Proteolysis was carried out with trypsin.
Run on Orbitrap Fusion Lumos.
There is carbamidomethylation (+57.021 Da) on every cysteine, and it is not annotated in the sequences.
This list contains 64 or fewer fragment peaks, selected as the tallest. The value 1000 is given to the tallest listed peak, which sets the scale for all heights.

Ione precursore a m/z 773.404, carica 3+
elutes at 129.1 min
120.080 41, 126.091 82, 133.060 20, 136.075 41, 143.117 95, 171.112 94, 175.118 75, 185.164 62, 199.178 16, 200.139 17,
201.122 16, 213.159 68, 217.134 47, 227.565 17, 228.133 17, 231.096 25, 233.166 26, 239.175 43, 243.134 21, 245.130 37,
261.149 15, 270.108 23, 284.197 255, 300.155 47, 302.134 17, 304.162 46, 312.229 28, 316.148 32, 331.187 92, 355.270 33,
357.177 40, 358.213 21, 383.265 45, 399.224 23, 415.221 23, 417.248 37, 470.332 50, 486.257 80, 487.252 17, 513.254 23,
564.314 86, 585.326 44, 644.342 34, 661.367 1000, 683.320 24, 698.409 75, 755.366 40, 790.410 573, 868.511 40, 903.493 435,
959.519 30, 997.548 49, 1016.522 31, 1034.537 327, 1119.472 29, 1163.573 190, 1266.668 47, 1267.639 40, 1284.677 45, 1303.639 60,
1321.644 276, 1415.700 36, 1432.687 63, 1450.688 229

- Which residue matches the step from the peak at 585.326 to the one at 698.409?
  Taking the difference yields 113.083, in agreement with leucine or isoleucine (L/I), residue mass 113.084.

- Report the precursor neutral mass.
  2317.190 Da [(m/z − 1.00728) × 3].

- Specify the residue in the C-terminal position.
  Arginine, written R.

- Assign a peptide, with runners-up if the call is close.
  GLLVSDIK(+42.01)EGTEMIEPFIER [strong, 90%]

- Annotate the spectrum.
  y5 (661.367) | y6 (790.410) | y7 (903.493) | y8 (1034.537) | y11 (1321.644) | b3 (284.197) | y12 (1450.688) | y9 (1163.573) | a2 (143.117) | b2 (171.112) | y5++ (331.187) | y4 (564.314) | Imm-K(ac)-NH3 (126.091) | internal SDIK(+42.01) (486.257) | y1 (175.118) | b7 (698.409) | internal LV (213.159) | y12-H2O (1432.687) | internal LV-CO (185.164) | y11-H2O (1303.639) | b9 (997.548) | internal K(+42.01)E (300.155) | b12-H2O (1266.668) | y2 (304.162) | b4 (383.265) | b12 (1284.677) | b6 (585.326) | Imm-F (120.080) | b12-NH3 (1267.639) | internal K(+42.01)EG (357.177) | b8 (868.511) | y3 (417.248) | internal MI (245.130) | b13 (1415.700) | y5-NH3 (644.342) | a4 (355.270) | internal SDI (316.148) | y8-H2O (1016.522) | internal TE (231.096) | internal DIK(+42.01) (399.224) | internal LVSD (415.221) | internal PFI (358.213) | internal IE (243.134) | internal VSD (302.134) | internal IEPF (487.252)

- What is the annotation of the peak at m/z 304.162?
  The signal at m/z 304.162 corresponds to y2, namely the last 2 residues (ER), charge 1+.

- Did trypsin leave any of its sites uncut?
  Zero.